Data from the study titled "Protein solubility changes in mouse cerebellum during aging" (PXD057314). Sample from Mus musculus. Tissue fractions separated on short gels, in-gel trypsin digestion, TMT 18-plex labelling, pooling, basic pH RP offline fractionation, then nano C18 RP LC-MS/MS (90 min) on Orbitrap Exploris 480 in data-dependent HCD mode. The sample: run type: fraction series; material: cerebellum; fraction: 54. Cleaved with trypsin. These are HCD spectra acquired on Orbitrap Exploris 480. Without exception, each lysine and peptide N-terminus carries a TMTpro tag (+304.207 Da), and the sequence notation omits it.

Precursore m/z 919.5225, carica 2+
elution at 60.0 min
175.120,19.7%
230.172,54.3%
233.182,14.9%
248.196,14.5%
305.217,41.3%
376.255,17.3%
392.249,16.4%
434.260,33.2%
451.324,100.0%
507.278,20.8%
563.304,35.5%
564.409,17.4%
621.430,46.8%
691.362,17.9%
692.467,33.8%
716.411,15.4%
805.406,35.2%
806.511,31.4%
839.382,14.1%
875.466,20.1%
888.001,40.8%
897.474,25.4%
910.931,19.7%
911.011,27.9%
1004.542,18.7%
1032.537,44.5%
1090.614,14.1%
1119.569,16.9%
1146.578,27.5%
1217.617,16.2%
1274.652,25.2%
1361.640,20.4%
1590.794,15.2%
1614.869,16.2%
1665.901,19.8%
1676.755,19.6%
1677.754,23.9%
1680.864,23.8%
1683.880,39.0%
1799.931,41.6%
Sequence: EEQNNINAGIK (0.99)
Modifications: only the fixed ones
Molecular formula: C66[13C]14H134N18[15N]4O26
Monoisotopic mass: 1837.0191 Da
Bonds covered: 9 of 10
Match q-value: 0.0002
Residues whose order the peaks leave open: N5-I6
Ions assigned:
175.120,19.7% = ?
230.172,54.3% = ?
233.182,14.9% = ?
248.196,14.5% = ?
305.217,41.3% = tag ion
376.255,17.3% = ?
392.249,16.4% = ?
434.260,33.2% = b1
451.324,100.0% = y1
507.278,20.8% = ?
563.304,35.5% = b2
564.409,17.4% = y2
621.430,46.8% = y3
691.362,17.9% = b3
692.467,33.8% = y4
716.411,15.4% = ?
805.406,35.2% = b4
806.511,31.4% = y5
839.382,14.1% = ?
875.466,20.1% = ?
888.001,40.8% = ?
897.474,25.4% = ?
910.931,19.7% = ?
911.011,27.9% = precursor-NH3 2+
1004.542,18.7% = a6
1032.537,44.5% = b6
1090.614,14.1% = ?
1119.569,16.9% = ?
1146.578,27.5% = b7
1217.617,16.2% = b8
1274.652,25.2% = ?
1361.640,20.4% = ?
1590.794,15.2% = ?
1614.869,16.2% = ?
1665.901,19.8% = ?
1676.755,19.6% = ?
1677.754,23.9% = ?
1680.864,23.8% = ?
1683.880,39.0% = ?
1799.931,41.6% = ?